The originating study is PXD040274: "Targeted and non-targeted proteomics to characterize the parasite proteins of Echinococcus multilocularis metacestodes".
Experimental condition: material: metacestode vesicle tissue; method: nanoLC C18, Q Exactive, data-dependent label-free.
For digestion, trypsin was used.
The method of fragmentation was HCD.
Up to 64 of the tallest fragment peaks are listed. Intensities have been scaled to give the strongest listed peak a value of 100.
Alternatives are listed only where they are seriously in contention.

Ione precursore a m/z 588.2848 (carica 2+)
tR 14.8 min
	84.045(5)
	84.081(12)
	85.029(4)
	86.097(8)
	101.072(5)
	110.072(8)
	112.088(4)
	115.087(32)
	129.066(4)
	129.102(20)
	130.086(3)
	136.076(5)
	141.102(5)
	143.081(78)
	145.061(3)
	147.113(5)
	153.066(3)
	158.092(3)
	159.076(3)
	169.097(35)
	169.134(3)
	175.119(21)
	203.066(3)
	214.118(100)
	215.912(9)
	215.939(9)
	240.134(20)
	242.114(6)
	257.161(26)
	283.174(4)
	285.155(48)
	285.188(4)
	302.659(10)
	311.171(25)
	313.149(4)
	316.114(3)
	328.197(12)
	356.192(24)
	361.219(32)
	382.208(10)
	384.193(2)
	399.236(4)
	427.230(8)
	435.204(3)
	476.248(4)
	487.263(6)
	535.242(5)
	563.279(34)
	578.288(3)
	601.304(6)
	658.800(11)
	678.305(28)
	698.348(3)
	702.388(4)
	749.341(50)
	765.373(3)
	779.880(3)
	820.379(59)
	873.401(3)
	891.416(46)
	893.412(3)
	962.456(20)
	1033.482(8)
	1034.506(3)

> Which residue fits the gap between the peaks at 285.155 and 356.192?
Gap: 71.037 | Match: alanine (A) | Residue mass: 71.037

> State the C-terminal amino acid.
Arginine (R)

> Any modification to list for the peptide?
No reportable modification.

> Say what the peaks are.
ion	m/z
y1+	175.119
y3+	361.219
y4+	476.248
y5+	563.279
y6+	678.305
y7+	749.341
y8+	820.379
y9+	891.416
y10+	962.456
y11+	1033.482
b2+	143.081
b3+	214.118
b4+	285.155
b5+	356.192
b6+	427.230
y1-NH3+	158.092
y2-NH3+	257.161
y9-H2O+	873.401
a2+	115.087
a5+	328.197
a6+	399.236
int(DS)	203.066
imm R-NH3	112.088

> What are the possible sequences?
AAAAAAADSDSVR - confident, 99%